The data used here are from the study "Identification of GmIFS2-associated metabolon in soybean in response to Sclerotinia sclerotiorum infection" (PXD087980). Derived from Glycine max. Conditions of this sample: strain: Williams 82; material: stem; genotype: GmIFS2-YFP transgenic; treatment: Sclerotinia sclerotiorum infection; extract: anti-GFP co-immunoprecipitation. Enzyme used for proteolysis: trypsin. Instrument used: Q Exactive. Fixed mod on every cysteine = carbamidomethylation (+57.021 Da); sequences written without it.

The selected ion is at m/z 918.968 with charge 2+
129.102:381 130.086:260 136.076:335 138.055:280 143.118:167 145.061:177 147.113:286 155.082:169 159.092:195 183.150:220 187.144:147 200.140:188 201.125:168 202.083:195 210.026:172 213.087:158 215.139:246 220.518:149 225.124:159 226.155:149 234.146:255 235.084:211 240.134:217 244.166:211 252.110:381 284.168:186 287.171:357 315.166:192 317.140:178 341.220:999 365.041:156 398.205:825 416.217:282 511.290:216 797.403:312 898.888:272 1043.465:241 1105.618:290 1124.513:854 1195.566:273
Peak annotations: y1-H2O (129.10) | y1-NH3 (130.09) | b2 (145.06) | y1 (147.11) | b3 (202.08) | a4 (287.17) | b4 (315.17) | b5-H2O (398.21) | b5 (416.22) | b6-H2O (511.29) | y7 (797.40) | y10 (1124.51) | y11 (1195.57)
ID: SGGITILAPDDSSFSELK
Confidence: 90%
Elemental formula: C80H129N19O30
Intensity explained: 42%
Bond coverage: 8 of 17
Precursor neutral mass: 1835.921 Da